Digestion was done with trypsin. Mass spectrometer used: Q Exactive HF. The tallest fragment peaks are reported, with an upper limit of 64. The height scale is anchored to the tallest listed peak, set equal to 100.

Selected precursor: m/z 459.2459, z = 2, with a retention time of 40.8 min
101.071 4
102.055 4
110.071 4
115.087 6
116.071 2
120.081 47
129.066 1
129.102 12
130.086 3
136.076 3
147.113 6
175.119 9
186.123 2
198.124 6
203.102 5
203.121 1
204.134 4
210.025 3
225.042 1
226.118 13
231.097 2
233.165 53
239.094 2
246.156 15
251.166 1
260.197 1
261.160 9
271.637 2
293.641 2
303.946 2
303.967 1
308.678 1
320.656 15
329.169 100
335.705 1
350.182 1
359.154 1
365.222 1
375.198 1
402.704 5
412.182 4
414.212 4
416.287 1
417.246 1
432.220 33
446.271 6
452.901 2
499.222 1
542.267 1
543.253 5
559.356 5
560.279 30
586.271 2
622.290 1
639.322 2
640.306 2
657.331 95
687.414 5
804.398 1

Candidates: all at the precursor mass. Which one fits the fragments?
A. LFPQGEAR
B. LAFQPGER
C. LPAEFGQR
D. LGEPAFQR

A fits best. The matched b and y ions number 10 for A, 3 for B, 3 for C and 3 for D.

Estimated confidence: very strong, 99%
Fragment annotation:
Imm-Q	101.071
Imm-E	102.055
Imm-F	120.081
y1	175.119
internal PQ-28	198.124
internal PQ	226.118
a2	233.165
y2	246.156
b2	261.160
y5-18^2	271.637
y6-17^2	320.656
y6^2	329.169
y3	375.198
y7^2	402.704
internal PQGE	412.182
y4-18	414.212
y4	432.220
y5-18	542.267
y5-17	543.253
y5	560.279
y6-18	639.322
y6-17	640.306
y6	657.331
y7	804.398